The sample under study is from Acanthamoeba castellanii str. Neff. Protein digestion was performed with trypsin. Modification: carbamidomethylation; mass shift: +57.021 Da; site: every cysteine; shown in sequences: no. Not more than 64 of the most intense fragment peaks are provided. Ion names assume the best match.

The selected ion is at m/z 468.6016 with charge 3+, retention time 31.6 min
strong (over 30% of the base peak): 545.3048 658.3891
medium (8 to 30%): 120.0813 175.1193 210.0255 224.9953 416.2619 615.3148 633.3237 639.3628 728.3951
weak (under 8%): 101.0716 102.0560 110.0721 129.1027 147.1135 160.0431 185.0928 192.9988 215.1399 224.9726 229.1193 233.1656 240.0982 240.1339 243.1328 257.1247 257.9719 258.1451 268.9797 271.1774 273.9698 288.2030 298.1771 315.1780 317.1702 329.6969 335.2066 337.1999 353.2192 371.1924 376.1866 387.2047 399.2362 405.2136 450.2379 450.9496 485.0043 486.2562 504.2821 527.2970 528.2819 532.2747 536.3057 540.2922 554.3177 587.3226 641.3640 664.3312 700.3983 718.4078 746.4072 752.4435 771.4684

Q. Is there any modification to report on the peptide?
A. Modifications to report: none.

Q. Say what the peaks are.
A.
m/z 175.1193: y(1)
m/z 288.2030: y(2)
m/z 416.2619: y(3)
m/z 545.3048: y(4)
m/z 658.3891: y(5)
m/z 329.6969: y(5)^2+
m/z 771.4684: y(6)
m/z 258.1451: b(2)
m/z 486.2562: b(4)
m/z 633.3237: b(5)
m/z 746.4072: b(6)
m/z 271.1774: y(2)-NH3
m/z 399.2362: y(3)-NH3
m/z 527.2970: y(4)-H2O
m/z 528.2819: y(4)-NH3
m/z 641.3640: y(5)-NH3
m/z 240.1339: b(2)-H2O
m/z 353.2192: b(3)-H2O
m/z 615.3148: b(5)-H2O
m/z 728.3951: b(6)-H2O
m/z 102.0560: a(1)
m/z 215.1399: int LE-CO
m/z 229.1193: int LD
m/z 243.1328: int LE
m/z 371.1924: int LEQ
m/z 376.1866: int LDF
m/z 504.2821: int KLDF
m/z 101.0716: Imm-Q
m/z 120.0813: Imm-F

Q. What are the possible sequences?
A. EKLDFILEQIR - 99%
Probably co-isolated: SPLVFAFR [z=2] - b(2) 185.0928, b(3) 298.1771, y(4) 540.2922, y(5) 639.3628, y(6) 752.4435